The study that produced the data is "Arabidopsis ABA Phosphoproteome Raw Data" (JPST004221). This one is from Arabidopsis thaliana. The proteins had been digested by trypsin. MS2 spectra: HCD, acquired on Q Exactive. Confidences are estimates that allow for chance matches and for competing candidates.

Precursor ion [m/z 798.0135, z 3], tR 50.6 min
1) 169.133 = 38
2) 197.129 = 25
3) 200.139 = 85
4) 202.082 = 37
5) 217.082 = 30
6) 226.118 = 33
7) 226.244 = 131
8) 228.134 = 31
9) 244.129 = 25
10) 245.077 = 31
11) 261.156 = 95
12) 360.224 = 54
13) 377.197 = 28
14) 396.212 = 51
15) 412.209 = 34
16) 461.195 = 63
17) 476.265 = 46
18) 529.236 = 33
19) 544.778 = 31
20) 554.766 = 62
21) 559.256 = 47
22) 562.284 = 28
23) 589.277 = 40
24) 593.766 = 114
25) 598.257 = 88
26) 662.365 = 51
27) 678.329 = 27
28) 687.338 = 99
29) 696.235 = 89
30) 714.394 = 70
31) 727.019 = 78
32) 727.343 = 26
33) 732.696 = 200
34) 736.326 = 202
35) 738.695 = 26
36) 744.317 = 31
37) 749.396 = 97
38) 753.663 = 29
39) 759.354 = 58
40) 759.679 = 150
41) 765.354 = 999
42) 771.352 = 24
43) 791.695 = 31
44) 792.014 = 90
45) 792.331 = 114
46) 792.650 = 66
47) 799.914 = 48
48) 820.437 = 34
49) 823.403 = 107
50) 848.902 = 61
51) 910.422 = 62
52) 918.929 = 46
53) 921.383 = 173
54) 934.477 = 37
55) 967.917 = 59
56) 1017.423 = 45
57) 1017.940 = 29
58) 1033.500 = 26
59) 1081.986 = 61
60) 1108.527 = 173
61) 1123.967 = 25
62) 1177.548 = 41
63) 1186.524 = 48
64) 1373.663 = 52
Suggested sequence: DEQRS[+79.9663]PKPVS[+79.9663]PTSNFSDVNK (0.99)
Theoretical neutral mass: 2391.0145 Da
Precursor error: +1.7 ppm
Explained intensity: 63%
Cleavages seen: 10 of 19
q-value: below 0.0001
Neutral mass: 2391.019 Da
Identified fragments:
1) 169.133 = 38 = int. PV-28
2) 197.129 = 25 = int. PV
3) 200.139 = 85 = unknown
4) 202.082 = 37 = int. SN
5) 217.082 = 30 = a2
6) 226.118 = 33 = unknown
7) 226.244 = 131 = unknown
8) 228.134 = 31 = unknown
9) 244.129 = 25 = y2-17
10) 245.077 = 31 = b2
11) 261.156 = 95 = y2
12) 360.224 = 54 = y3
13) 377.197 = 28 = unknown
14) 396.212 = 51 = unknown
15) 412.209 = 34 = unknown
16) 461.195 = 63 = b7^2
17) 476.265 = 46 = unknown
18) 529.236 = 33 = b4
19) 544.778 = 31 = unknown
20) 554.766 = 62 = y10^2
21) 559.256 = 47 = b9^2
22) 562.284 = 28 = y5
23) 589.277 = 40 = y11-98^2
24) 593.766 = 114 = b10-98^2
25) 598.257 = 88 = b5-98
26) 662.365 = 51 = unknown
27) 678.329 = 27 = unknown
28) 687.338 = 99 = y13-98^2
29) 696.235 = 89 = b5
30) 714.394 = 70 = unknown
31) 727.019 = 78 = unknown
32) 727.343 = 26 = unknown
33) 732.696 = 200 = unknown
34) 736.326 = 202 = y13^2
35) 738.695 = 26 = unknown
36) 744.317 = 31 = unknown
37) 749.396 = 97 = unknown
38) 753.663 = 29 = unknown
39) 759.354 = 58 = unknown
40) 759.679 = 150 = unknown
41) 765.354 = 999 = parent-98^3
42) 771.352 = 24 = unknown
43) 791.695 = 31 = unknown
44) 792.014 = 90 = parent-18^3
45) 792.331 = 114 = parent-17^3
46) 792.650 = 66 = unknown
47) 799.914 = 48 = y15-98^2
48) 820.437 = 34 = unknown
49) 823.403 = 107 = unknown
50) 848.902 = 61 = y15^2
51) 910.422 = 62 = y8
52) 918.929 = 46 = unknown
53) 921.383 = 173 = b7
54) 934.477 = 37 = unknown
55) 967.917 = 59 = b17-98^2
56) 1017.423 = 45 = unknown
57) 1017.940 = 29 = unknown
58) 1033.500 = 26 = unknown
59) 1081.986 = 61 = unknown
60) 1108.527 = 173 = y10
61) 1123.967 = 25 = unknown
62) 1177.548 = 41 = y11-98
63) 1186.524 = 48 = b10-98
64) 1373.663 = 52 = y13-98